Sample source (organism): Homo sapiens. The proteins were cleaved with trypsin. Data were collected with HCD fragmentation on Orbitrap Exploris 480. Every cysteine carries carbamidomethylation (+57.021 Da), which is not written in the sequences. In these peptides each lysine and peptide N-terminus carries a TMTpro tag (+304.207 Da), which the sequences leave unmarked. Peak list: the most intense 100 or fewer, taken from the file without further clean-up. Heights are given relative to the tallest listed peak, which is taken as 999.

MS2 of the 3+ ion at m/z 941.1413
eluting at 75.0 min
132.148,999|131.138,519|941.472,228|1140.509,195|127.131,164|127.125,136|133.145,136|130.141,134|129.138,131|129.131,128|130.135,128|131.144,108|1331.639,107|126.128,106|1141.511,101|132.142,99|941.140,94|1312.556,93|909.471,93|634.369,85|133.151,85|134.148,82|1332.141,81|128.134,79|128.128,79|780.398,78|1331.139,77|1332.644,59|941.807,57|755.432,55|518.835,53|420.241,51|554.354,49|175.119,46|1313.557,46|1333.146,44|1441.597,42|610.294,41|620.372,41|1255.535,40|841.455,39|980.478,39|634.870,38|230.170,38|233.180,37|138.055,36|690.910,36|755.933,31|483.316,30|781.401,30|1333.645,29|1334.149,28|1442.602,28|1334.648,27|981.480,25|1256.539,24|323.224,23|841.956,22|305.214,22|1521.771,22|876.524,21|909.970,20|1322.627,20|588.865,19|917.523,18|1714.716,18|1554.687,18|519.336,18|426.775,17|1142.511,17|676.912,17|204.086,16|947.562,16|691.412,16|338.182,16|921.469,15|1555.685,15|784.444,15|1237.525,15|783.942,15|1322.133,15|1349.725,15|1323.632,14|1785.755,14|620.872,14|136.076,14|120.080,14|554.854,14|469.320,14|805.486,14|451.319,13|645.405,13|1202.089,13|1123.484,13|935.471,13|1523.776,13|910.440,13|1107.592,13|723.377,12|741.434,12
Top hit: DKLAACLEGN(deam)CAEGLGTNYR
Confidence: 99%
PTMs: deamidation on N10
Formula: C106[13C]14H195N29[15N]4O40S2
Monoisotopic mass: 2820.4032 Da
Explained intensity: 82%
Bonds covered: 16 of 19
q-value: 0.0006
From protein: Prothrombin (F2, P00734)
Protein positions: 98-117
Order not fixed by the main ion series: A12-E13, G16-N18
Assigned peaks:
* 175.12 = y1
* 338.18 = y2
* 610.29 = y5
* 723.38 = y6
* 780.40 = y7
* 980.48 = y9
* 1140.51 = y10
* 1255.54 = y11
* 1312.56 = y12
* 1441.60 = y13
* 1554.69 = y14
* 1714.72 = y15
* 1785.76 = y16
* 420.24 = b1
* 426.78 = b2²⁺
* 483.32 = b3²⁺
* 518.84 = b4²⁺
* 554.35 = b5²⁺
* 634.37 = b6²⁺
* 690.91 = b7²⁺
* 755.43 = b8²⁺
* 783.94 = b9²⁺
* 841.46 = b10²⁺
* 921.47 = b11²⁺
* 1123.48 = y10-NH3
* 1237.53 = y11-H2O
* 941.14 = parent³⁺
* 136.08 = imm Y
* 305.21 = tag ion
* 126.13 = reporter
* 127.13 = reporter
* 127.13 = reporter
* 128.13 = reporter
* 128.13 = reporter
* 129.13 = reporter
* 129.14 = reporter
* 130.14 = reporter
* 130.14 = reporter
* 131.14 = reporter
* 131.14 = reporter
* 132.14 = reporter
* 132.15 = reporter
* 133.15 = reporter
* 133.15 = reporter
* 134.15 = reporter
* 519.34 = b4²⁺+i
* 554.85 = b5²⁺+i
* 634.87 = b6²⁺+i
* 691.41 = b7²⁺+i
* 755.93 = b8²⁺+i
* 781.40 = y7+i
* 784.44 = b9²⁺+i
* 841.96 = b10²⁺+i
* 941.47 = parent³⁺+i
* 941.81 = parent³⁺+2i
* 981.48 = y9+i
* 1141.51 = y10+i
* 1142.51 = y10+2i
* 1256.54 = y11+i
* 1313.56 = y12+i
* 1442.60 = y13+i
* 1555.69 = y14+i